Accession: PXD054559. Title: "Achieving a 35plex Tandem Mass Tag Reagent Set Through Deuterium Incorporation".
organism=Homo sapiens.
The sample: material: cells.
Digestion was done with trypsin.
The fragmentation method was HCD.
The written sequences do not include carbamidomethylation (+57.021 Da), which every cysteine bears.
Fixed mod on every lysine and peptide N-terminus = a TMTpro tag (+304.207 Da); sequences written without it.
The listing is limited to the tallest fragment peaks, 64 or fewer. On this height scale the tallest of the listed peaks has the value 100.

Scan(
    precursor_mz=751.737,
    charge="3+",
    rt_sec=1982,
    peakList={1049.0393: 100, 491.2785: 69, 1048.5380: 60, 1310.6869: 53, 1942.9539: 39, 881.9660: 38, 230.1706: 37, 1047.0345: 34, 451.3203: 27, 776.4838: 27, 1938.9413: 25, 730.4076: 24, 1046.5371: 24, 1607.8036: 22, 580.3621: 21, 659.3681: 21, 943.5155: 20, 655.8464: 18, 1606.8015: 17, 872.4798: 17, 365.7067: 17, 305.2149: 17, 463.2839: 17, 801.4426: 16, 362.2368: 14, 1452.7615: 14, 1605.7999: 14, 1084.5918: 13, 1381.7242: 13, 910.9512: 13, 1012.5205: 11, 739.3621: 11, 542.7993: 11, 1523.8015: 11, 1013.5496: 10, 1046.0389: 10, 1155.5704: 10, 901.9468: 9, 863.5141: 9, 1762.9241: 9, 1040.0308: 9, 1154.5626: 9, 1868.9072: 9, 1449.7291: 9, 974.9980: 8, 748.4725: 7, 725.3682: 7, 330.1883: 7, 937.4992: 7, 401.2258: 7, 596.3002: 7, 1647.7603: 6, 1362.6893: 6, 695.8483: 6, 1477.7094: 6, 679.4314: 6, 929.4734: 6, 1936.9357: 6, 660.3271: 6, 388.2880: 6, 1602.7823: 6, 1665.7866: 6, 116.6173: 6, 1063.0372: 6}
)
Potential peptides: unidentified